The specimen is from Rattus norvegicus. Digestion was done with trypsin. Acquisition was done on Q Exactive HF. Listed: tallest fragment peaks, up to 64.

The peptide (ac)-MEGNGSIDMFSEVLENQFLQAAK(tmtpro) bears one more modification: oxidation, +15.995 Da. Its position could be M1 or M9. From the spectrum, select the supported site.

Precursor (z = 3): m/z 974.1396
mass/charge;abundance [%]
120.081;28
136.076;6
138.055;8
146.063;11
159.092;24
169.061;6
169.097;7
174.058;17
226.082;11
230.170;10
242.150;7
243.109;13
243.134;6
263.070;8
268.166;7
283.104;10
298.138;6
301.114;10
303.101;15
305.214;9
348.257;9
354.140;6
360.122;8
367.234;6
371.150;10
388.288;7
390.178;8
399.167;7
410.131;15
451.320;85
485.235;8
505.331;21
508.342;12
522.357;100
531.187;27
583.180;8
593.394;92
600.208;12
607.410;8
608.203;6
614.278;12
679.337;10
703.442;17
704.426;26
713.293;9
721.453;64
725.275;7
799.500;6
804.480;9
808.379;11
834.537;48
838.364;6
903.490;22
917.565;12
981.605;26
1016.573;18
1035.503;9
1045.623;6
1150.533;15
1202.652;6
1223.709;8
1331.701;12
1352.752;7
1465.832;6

Putting the modification on M9 matches b(1) at 174.058, b(2) at 303.101 and b(5) at 531.187; putting it on M1 does not. The peptide is (ac)-MEGNGSIDM(ox)FSEVLENQFLQAAK(tmtpro), with the modification on M9.

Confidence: 99%
Ions assigned:
* 120.081 = imm(F)
* 146.063 = a(1)
* 174.058 = b(1)
* 242.150 = int LQ
* 243.109 = int NQ
* 243.134 = int LE
* 263.070 = int DM(ox)
* 283.104 = int EGN-H2O
* 301.114 = int EGN
* 303.101 = b(2)
* 305.214 = cleaved tag
* 360.122 = b(3)
* 390.178 = int NQF
* 451.320 = y(1)
* 485.235 = int LENQ
* 505.331 = y(2)-NH3
* 522.357 = y(2)
* 531.187 = b(5)
* 593.394 = y(3)
* 600.208 = b(6)-H2O
* 703.442 = y(4)-H2O
* 704.426 = y(4)-NH3
* 713.293 = b(7)-H2O
* 721.453 = y(4)
* 834.537 = y(5)
* 981.605 = y(6)
* 1223.709 = y(8)
* 1352.752 = y(9)
* 1465.832 = y(10)